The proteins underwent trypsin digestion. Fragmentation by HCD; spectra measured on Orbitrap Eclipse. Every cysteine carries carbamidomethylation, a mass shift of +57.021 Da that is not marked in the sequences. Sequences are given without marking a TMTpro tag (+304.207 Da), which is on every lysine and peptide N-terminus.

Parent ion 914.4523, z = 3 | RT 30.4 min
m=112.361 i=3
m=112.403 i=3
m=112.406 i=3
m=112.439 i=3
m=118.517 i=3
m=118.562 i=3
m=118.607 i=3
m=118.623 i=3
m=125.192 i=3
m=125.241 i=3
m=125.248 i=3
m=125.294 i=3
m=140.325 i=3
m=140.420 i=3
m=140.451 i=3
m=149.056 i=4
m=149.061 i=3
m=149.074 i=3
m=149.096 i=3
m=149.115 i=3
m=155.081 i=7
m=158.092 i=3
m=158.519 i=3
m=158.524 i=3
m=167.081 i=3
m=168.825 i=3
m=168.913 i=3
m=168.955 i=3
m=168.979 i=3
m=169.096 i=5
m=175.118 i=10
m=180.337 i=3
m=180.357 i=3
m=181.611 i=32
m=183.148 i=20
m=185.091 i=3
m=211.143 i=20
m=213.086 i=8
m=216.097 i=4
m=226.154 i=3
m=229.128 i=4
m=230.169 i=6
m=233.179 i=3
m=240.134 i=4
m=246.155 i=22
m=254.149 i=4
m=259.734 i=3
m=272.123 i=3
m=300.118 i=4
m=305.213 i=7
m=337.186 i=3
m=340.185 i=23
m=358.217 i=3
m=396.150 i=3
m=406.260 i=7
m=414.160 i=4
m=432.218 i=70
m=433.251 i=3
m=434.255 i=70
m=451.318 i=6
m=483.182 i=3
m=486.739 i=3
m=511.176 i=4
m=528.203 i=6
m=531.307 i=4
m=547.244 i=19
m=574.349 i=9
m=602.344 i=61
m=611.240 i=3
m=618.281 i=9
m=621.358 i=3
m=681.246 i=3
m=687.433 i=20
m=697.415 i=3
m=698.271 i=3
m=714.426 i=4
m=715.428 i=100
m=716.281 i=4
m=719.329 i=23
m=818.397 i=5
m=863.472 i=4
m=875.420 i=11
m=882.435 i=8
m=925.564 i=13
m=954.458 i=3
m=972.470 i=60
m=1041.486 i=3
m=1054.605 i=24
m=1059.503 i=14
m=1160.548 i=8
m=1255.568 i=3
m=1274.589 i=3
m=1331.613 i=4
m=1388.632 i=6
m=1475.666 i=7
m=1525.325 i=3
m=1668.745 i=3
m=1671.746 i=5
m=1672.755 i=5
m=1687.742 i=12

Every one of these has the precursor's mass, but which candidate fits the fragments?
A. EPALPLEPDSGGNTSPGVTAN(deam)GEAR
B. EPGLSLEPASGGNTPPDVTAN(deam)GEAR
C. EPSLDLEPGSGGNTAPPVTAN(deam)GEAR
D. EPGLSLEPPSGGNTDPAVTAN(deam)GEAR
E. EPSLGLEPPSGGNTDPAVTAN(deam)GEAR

Answer: A (EPALPLEPDSGGNTSPGVTAN(deam)GEAR). Matched b and y fragment ions: 23 for A, 9 for B, 9 for C, 9 for D and 9 for E.

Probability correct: 99%
Fragment ions:
y1 175.118
y2 246.155
y4 432.218
y5 547.244
y6 618.281
y7 719.329
y8 818.397
y9 875.420
y10 972.470
y10(2+) 486.739
y11 1059.503
y12 1160.548
y13 1274.589
y14 1331.613
y15 1388.632
y16 1475.666
y18 1687.742
b1 434.255
b2 531.307
b3 602.344
b4 715.428
b6 925.564
b7 1054.605
y1-NH3 158.092
y2-NH3 229.128
y10-H2O 954.458
y11-H2O 1041.486
b4-H2O 697.415
a1 406.260
a3 574.349
a4 687.433
int(PG) 155.081
int(SP-H2O) 167.081
int(PA) 169.096
int(LP-CO) 183.148
int(SP) 185.091
int(LP) 211.143
int(PD) 213.086
int(NT) 216.097
int(PGV) 254.149
int(PDS) 300.118
int(PLE) 340.185
int(PDSGG) 414.160
int(PDSGGN) 528.203
int(PALPLE) 621.358
cleaved tag 305.213